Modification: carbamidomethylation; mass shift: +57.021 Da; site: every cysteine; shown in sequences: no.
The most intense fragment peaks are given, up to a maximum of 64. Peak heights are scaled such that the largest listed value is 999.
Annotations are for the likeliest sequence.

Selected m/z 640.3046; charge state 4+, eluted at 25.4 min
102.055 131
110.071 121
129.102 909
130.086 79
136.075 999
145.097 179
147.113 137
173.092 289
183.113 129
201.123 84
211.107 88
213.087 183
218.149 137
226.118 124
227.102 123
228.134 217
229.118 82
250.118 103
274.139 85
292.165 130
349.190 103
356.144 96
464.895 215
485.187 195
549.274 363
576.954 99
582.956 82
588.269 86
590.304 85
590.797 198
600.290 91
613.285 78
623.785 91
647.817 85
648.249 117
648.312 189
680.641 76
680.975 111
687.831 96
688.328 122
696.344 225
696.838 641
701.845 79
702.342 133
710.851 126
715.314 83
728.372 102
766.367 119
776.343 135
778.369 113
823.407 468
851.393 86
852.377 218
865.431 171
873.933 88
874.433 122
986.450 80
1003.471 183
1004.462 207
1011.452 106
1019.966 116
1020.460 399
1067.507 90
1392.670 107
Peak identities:
136.075,imm Y
129.102,y1-H2O
696.838,y12^2
1020.460,y17^2
852.377,y7
228.134,b2
464.895,y12^3
590.797,y10^2
485.187,internal-PEEE
648.312,y11^2
213.087,internal-PD
1003.471,b8
218.149,y2
147.113,y1
102.055,imm E
292.165,internal-YK
227.102,internal-PE
874.433,b7
688.328,y12-NH3^2
110.071,imm H
648.249,internal-PEEEY
778.369,y13^2
680.975,y17^3 iso1
1392.670,y12
1011.452,y17-H2O^2
349.190,y3
687.831,y12-H2O^2
356.144,internal-PEE
623.785,b10-NH3^2
600.290,y5
1067.507,y9
211.107,b2-NH3
201.123,y2-NH3
715.314,y6
229.118,internal-DL
986.450,b8-NH3
130.086,y1-NH3
680.641,y17^3
Best match: LNYKPEEEYPDLSKHN[Deamidated]NHMAK
Match confidence: high
Not ruled out: LNYKPEEEYPDLSKHNN[Deamidated]HMAK [very low]
Theoretical neutral mass: 2557.1907 Da | Explained intensity: 65% | Protein: Creatine kinase M-type (CKM, P06732) | Protein positions: 12-32 | Protein's organism: Homo sapiens | Order taken from the database: L1-N2, Y3-K4, P5-E7, S13-K14, N17-H18

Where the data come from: The sample material stems from Homo sapiens. Recorded for this sample: material: right atrium biopsy; clinical group: mitral valve regurgitation; fraction: 3. Digestion enzyme: trypsin. Note that the data were acquired on Q Exactive with HCD fragmentation.